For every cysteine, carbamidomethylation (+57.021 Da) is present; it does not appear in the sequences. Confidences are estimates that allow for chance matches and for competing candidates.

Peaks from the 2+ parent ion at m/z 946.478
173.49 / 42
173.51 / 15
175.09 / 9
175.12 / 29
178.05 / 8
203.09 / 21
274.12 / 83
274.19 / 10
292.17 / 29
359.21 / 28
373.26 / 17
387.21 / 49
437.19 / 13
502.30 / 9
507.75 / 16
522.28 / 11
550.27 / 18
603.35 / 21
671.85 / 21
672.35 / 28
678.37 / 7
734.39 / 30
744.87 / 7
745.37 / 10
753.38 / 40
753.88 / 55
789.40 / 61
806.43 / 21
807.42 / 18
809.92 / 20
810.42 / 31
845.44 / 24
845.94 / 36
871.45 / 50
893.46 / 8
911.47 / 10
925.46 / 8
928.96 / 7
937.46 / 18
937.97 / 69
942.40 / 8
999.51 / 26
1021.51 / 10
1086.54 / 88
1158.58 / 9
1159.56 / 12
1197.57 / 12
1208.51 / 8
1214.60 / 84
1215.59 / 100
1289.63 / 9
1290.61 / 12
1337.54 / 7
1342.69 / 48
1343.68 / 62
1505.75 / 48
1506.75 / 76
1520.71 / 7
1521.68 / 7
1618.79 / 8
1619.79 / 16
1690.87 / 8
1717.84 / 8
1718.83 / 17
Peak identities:
y1 +R: 175.12
y2 +V: 274.19
y3 +V: 373.26
y4 +E: 502.30
y5 +T: 603.35
y6 +M: 734.39
y7 +H: 871.45
y8 +Q: 999.51
y9 +S: 1086.54
y10 +Q: 1214.60
y11 +K: 1342.69
y11²⁺: 671.85
y12 +Y: 1505.75
y12²⁺: 753.38
y13²⁺ +I: 809.92
y14²⁺ +A: 845.44
b2 +AM: 203.09
b3 +A: 274.12
b4 +I: 387.21
b5 +Y: 550.27
b6 +K: 678.37
b7 +Q: 806.43
b8 +S: 893.46
b9 +Q: 1021.51
b10 +H: 1158.58
b11 +M: 1289.63
b15: 1717.84
y10-NH3: 1197.57
y12-NH3²⁺: 744.87
b7-NH3: 789.40
a2: 175.09
a4: 359.21
a5: 522.28
parent-NH3²⁺: 937.97
YK internal: 292.17
y11²⁺ M+1: 672.35
y12-NH3²⁺ M+1: 745.37
y12²⁺ M+1: 753.88
y13²⁺ M+1: 810.42
y14²⁺ M+1: 845.94
y10 M+1: 1215.59
y11 M+1: 1343.68
y12 M+1: 1506.75
b15 M+1: 1718.83
Peptide call: AMAIYKQSQHMTEVVR (prob. 0.99)
Mods: none; Theoretical neutral mass: 1890.9444 Da; Intensity explained: 85%; Bonds covered: 14 of 15; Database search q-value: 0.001; Protein: Cellular tumor antigen p53 (TP53, P04637); Measured neutral mass: 1890.941 Da; Stretches of unproven order: A1-M2

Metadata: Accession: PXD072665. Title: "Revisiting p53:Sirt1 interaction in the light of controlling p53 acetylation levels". In terms of species, the sample is from Homo sapiens. Sample details: material: recombinant acetylated p53 with Sirt1; genotype: p53 wild type (tetrameric), acetylated by p300; treatment: Sirt1 deacetylation with NAD+; time: 0 min after Sirt1 addition; extract: ArgC digest. MS2 fragmentation method: HCD.